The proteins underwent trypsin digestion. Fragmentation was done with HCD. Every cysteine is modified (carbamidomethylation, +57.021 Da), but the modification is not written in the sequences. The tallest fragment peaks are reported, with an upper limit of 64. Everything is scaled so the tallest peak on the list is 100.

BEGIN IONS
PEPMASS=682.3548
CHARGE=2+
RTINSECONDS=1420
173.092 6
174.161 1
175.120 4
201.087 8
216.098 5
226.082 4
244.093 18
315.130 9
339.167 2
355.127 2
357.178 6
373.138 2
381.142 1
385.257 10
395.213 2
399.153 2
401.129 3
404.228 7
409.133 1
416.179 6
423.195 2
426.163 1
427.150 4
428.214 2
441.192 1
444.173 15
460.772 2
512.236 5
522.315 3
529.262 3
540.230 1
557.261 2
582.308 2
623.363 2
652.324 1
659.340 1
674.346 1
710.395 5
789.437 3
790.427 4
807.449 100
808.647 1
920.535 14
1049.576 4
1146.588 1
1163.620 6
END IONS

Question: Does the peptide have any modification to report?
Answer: No modifications to list.

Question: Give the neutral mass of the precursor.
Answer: Neutral mass = 2 × (m/z − 1.00728) = 1362.695 Da.

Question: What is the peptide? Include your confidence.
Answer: AENELPSTHPIR - 99%

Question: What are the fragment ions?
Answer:
y7 807.449
internal EN 244.093
b4 444.173
y8 920.535
y3 385.257
b3 315.130
b2 201.087
y7++ 404.228
internal NEL 357.178
a2 173.092
a4 416.179
y10 1163.620
internal EN-CO 216.098
y6 710.395
y7-NH3 790.427
y1 175.120
internal EN-H2O 226.082
b4-NH3 427.150
y9 1049.576
y4 522.315
y7-H2O 789.437
a5 529.262
y8++ 460.772
internal NEL-H2O 339.167
b5 557.261
internal ENE-H2O 355.127
y10++ 582.308
internal ENE 373.138
y5 623.363
b5-NH3 540.230
b4-H2O 426.163
y10-NH3 1146.588

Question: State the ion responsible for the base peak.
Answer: It is y7 at m/z 807.449: the last 7 residues (PSTHPIR), charge 1+.

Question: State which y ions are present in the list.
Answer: y1, y3, y4, y5, y6, y7, y8, y9 and y10.